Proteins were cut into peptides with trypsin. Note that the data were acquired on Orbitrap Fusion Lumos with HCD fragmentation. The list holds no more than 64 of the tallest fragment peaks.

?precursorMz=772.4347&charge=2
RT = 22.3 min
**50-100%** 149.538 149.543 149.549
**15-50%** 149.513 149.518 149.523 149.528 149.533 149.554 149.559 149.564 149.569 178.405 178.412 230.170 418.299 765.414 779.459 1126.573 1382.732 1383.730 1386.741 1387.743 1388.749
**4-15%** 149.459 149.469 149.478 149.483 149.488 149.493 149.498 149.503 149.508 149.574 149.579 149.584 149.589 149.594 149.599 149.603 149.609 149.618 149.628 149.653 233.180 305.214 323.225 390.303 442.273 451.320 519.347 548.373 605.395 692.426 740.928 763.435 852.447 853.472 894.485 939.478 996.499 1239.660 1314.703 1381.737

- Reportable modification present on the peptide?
  Yes, modified as follows: a TMTpro tag on the N-terminus and a TMTpro tag on K9.

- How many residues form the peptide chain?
  Residue count: 9.

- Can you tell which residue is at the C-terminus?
  Lysine (K)

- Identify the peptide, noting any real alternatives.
  (+304.21)-LTMDSSGPK(+304.21) - 99%

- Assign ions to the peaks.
  451.320 (y1), 548.373 (y2), 605.395 (y3), 692.426 (y4), 779.459 (y5), 894.485 (y6), 1126.573 (y8), 418.299 (b1), 519.347 (b2), 765.414 (b4), 852.447 (b5), 939.478 (b6), 996.499 (b7), 390.303 (a1), 763.435 (p-18(2+)), 305.214 (cleaved tag)

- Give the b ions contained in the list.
  b1, b2, b4, b5, b6 and b7.